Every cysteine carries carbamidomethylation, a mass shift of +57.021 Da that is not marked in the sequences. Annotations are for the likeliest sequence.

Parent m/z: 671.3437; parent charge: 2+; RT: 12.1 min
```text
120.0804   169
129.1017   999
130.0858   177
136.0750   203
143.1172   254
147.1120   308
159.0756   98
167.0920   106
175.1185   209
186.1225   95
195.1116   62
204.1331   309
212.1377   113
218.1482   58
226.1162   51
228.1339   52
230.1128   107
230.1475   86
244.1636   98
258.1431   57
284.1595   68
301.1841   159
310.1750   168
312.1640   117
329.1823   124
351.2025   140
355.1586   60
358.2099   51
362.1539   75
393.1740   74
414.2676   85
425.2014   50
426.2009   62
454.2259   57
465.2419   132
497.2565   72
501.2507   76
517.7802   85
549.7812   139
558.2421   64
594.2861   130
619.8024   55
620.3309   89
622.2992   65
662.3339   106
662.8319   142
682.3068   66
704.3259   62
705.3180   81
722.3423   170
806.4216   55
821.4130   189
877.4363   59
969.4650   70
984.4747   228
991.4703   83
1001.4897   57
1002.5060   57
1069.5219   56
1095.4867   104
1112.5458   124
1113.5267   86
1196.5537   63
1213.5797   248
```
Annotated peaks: 120.0804 immonium F, 129.1017 y(1)-H2O+, 130.0858 y(1)-NH3+, 136.0750 immonium Y, 147.1120 y(1)+, 186.1225 y(2)-H2O+, 204.1331 y(2)+, 212.1377 b(2)-H2O+, 228.1339 VQ internal, 230.1128 TQ internal, 230.1475 b(2)+, 351.2025 y(3)+, 358.2099 b(3)+, 393.1740 TQY internal, 465.2419 y(4)+, 594.2861 y(5)+, 620.3309 b(5)+, 662.3339 p-H2O++, 662.8319 p-NH3++, 704.3259 y(6)-H2O+, 705.3180 y(6)-NH3+, 722.3423 y(6)+, 821.4130 y(7)+, 877.4363 b(7)+, 984.4747 y(8)+, 991.4703 b(8)+, 1112.5458 y(9)+, 1196.5537 y(10)-NH3+, 1213.5797 y(10)+
Putative IDs:
#1 KTQYVQENFGK: almost certain
Modified residues: none; Elemental formula: C60H92N16O19; Intensity explained: 60%; Backbone bonds with an ion: 10 of 10; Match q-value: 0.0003; Order not fixed by the main ion series: none

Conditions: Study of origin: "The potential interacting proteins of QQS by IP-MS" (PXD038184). Species of origin: Arabidopsis thaliana. Recorded for this sample: material: anthers; time: flower stage 12-15; extract: immunoprecipitate. The digesting enzyme was trypsin. For these measurements the instrument was LTQ and fragmentation was done by HCD.